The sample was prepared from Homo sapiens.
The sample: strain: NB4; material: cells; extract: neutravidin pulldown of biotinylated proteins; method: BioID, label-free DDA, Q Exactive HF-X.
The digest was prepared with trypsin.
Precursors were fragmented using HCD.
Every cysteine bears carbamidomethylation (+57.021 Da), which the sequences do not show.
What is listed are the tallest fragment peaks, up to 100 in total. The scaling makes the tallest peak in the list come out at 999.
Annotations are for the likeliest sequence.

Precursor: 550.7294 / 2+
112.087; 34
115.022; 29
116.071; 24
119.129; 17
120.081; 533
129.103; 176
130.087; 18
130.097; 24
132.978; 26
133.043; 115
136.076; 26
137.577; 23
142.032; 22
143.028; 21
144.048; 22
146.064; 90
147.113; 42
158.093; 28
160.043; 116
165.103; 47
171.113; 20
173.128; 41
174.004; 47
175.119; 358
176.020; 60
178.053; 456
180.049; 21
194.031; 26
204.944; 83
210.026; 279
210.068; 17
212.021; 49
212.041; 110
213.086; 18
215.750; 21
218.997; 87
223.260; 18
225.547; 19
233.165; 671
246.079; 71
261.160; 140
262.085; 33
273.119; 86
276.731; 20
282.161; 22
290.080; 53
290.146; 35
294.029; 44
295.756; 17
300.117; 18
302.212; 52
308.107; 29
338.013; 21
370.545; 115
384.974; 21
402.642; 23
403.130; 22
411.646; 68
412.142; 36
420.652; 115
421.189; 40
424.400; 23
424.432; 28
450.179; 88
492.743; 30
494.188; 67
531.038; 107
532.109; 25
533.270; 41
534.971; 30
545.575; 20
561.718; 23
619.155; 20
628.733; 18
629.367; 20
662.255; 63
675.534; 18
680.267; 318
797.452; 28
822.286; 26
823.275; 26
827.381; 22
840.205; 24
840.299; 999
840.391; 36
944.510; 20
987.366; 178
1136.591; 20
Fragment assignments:
- y1, 175.119
- y2, 290.146
- y3, 450.179
- y5, 680.267
- y6, 840.299
- y6^2+, 420.652
- y7, 987.366
- y7^2+, 494.188
- b2, 261.160
- b3, 421.189
- y1-17, 158.093
- y2-17, 273.119
- y5-18, 662.255
- y6-18, 822.286
- y6-17, 823.275
- y6-18^2+, 411.646
- y6-17^2+, 412.142
- a2, 233.165
- int(TC), 262.085
- int(CE), 290.080
- int(FC), 308.107
- imm R-17, 112.087
- imm F, 120.081
- imm C(cam), 133.043
Leading candidate: LFCETCDR
How sure: very high
Close rivals: none in contention
Chemical formula: C44H69N13O16S2
Theoretical neutral mass: 1099.4427 Da
Protein: E3 ubiquitin-protein ligase TRIM33 (TRIM33, Q9UPN9)
Observed mass: 1099.444 Da
Order not fixed by the main ion series: E4-T5